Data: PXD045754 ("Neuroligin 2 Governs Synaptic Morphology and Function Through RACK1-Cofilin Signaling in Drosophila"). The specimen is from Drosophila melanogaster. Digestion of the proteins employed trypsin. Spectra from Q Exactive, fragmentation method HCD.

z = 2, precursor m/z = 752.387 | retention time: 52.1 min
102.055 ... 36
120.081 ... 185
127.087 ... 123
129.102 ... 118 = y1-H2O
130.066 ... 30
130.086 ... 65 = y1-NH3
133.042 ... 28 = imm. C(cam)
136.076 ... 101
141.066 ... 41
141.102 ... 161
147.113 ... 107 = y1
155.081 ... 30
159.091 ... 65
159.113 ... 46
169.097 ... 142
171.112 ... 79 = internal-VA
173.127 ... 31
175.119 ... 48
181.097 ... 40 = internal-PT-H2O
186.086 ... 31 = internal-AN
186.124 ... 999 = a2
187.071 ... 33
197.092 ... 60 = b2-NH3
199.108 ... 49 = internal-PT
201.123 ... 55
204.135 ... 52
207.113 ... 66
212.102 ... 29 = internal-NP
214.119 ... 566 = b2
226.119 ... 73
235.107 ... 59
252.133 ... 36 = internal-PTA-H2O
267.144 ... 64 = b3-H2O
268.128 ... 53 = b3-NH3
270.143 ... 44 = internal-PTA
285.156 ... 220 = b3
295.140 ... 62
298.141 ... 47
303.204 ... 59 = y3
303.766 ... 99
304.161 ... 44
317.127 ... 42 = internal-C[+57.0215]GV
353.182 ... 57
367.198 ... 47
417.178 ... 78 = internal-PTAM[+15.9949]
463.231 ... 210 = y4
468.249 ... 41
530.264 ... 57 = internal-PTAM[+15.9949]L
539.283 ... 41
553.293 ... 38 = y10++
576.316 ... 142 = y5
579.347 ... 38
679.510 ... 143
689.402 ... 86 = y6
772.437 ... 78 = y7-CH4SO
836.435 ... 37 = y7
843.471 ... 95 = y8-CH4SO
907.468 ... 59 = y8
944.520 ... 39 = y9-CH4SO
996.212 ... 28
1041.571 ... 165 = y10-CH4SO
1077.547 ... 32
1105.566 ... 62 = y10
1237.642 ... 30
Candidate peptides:
1) NVANPTAM[+15.9949]LLC[+57.0215]GVK, near certain
PTMs: oxidation on M8 and carbamidomethylation on C11; Elemental formula: C63H110N18O20S2; Explained intensity: 65%; Bond coverage: 10 of 13; Protein's organism: Drosophila melanogaster